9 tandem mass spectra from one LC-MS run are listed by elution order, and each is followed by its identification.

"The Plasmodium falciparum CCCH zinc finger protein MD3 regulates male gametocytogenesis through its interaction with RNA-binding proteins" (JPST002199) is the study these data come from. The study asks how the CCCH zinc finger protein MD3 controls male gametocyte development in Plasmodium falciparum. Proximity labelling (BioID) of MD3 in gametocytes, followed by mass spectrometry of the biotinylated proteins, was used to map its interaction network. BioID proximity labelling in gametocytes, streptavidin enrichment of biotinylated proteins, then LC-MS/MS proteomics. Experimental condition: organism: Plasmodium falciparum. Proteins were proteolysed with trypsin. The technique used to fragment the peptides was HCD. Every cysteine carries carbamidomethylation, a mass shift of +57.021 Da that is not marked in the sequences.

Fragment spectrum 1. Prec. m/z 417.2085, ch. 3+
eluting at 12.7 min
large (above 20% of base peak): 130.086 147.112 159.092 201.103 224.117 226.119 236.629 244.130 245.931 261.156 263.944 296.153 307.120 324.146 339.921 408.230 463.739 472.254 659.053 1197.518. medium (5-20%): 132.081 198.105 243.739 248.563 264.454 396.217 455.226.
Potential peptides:
#1 WHPDKNPNNK 90%
Mods: none
Annotation:
y1-17: 130.09
y1: 147.11
W immonium: 159.09
y4^2: 236.63
y2-17: 244.13
y2: 261.16
a2: 296.15
b2: 324.15
y4-17: 455.23
y8^2: 463.74
y4: 472.25

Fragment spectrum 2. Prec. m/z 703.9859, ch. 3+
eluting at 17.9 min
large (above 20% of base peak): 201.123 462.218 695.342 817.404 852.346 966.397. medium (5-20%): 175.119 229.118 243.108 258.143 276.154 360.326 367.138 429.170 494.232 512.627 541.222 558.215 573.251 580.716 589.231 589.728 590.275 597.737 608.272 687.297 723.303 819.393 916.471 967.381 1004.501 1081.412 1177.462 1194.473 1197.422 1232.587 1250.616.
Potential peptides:
#1 DIQHNDENNNVINQGEEK 99%
Mods: none
Annotation:
a2: 201.12
b2: 229.12
internal NQ: 243.11
y2-18: 258.14
y2: 276.15
internal NQGE: 429.17
y4: 462.22
b4: 494.23
y5-17: 573.25
b10-17^2: 589.23
b10-17^2 isotope: 589.73
y5: 590.28
b10^2: 597.74
b5: 608.27
y6-17: 687.30
b6: 723.30
y7: 817.40
b7: 852.35
y8: 916.47
b8: 966.40
b10-17: 1177.46
b10: 1194.47

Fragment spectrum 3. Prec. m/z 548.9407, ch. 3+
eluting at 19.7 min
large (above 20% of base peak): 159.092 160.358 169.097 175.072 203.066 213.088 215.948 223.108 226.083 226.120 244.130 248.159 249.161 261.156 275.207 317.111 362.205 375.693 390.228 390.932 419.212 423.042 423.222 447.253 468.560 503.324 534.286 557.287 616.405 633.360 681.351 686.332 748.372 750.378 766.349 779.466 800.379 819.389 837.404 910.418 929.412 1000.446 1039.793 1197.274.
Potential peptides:
#1 KGIEEENPDASLNTK 99%
Mods: none
Annotation:
b2-17: 169.10
y2: 248.16
y3: 362.21
y8^2: 423.22
b5: 557.29
y6: 633.36
b6: 686.33
y7: 748.37
b7: 800.38

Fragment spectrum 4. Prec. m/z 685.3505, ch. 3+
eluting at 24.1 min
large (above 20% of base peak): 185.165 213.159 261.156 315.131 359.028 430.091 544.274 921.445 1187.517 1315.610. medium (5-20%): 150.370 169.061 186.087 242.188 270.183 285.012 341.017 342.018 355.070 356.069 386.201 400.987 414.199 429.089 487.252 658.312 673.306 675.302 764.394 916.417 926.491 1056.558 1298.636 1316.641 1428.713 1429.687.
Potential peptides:
#1 VIGQEVIKGDVNEEGPENK 99%
Mods: none
Annotation:
a2: 185.17
internal GQ: 186.09
b2: 213.16
a3: 242.19
y2: 261.16
b3: 270.18
internal GQE: 315.13
internal GQEV: 414.20
y4: 487.25
y5: 544.27
y12^2: 658.31
y6: 673.31
y14^2: 764.39
y8: 916.42
y17^2: 921.45
y11: 1187.52
y12: 1315.61
y13: 1428.71

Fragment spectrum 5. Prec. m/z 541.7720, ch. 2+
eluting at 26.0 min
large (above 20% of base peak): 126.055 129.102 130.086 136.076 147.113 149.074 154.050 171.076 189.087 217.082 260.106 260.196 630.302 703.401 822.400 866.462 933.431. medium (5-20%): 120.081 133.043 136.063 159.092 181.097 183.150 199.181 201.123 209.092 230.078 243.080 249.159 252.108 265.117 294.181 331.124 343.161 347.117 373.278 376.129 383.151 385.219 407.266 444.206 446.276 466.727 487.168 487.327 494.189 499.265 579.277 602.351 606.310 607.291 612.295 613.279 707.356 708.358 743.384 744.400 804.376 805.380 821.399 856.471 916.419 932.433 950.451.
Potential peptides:
#1 SEYTDNLLK 99%
Mods: none
Annotation:
y1-18: 129.10
y1-17: 130.09
Y immonium: 136.08
y1: 147.11
a2: 189.09
b2: 217.08
y2: 260.20
internal TDN: 331.12
internal DNL: 343.16
y3: 373.28
internal TDNL: 444.21
y4: 487.33
internal YTDN: 494.19
y5: 602.35
y6: 703.40
y7: 866.46
Looks chimeric with: MQNTCWLK (2+, m/z 540.75): b2 260.11, y3 446.28, y4 606.31, y5 707.36, y6 821.40

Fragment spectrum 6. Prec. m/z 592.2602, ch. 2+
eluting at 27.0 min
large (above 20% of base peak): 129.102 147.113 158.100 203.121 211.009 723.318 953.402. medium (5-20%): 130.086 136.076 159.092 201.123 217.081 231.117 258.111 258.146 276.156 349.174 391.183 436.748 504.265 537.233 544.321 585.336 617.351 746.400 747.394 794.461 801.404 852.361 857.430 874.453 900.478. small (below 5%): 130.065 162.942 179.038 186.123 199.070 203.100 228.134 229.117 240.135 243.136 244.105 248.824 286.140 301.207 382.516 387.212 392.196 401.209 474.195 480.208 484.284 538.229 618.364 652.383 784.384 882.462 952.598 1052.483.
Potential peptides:
#1 MVTEWGMSDK 99%
Mods: none
Annotation:
y1-18: 129.10
y1-17: 130.09
y1: 147.11
W immonium: 159.09
a2: 203.12
b2: 231.12
y3: 349.17
y4: 480.21
y5: 537.23
y6: 723.32
y7: 852.36
y8: 953.40
y9: 1052.48
Looks chimeric with: KKNVDSEVQEIIDEK (3+, m/z 591.98): y2 276.16, y3 391.18, y4 504.27, b5 585.34, y5 617.35, y7 874.45, b8 900.48

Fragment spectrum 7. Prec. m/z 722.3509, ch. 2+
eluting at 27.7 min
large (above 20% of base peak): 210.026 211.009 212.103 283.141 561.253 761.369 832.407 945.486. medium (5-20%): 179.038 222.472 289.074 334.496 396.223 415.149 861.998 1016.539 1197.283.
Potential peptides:
#1 DTPNALASLPSDDK 90%
Mods: none
Annotation:
internal PNA: 283.14
internal PNAL: 396.22
internal PSDD: 415.15
y5: 561.25
y7: 761.37
y8: 832.41
y9: 945.49

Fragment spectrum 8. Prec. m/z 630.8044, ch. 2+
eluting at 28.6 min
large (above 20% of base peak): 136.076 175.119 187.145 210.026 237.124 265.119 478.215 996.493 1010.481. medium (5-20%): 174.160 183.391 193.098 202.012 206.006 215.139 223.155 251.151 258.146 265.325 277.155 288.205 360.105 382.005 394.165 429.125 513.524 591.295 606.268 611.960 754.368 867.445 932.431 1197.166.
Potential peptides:
#1 TYELYLSDEK 99%
Mods: none
Annotation:
Y immonium: 136.08
a2: 237.12
y2-18: 258.15
b2: 265.12
internal LY: 277.16
b3: 394.17
y4: 478.22
y5: 591.30
y6: 754.37
y7: 867.45
y8: 996.49

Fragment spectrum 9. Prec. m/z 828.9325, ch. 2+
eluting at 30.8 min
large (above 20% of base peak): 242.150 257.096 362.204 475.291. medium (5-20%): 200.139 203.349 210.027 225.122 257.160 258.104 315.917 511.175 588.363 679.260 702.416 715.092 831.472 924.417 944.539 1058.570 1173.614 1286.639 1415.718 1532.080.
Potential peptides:
#1 LQENNNLENIISQK 99%
Mods: none
Annotation:
b2-17: 225.12
b2: 242.15
y2-18: 257.16
y3: 362.20
y4: 475.29
y5: 588.36
y6: 702.42
y7: 831.47
y8: 944.54
y9: 1058.57
y12: 1415.72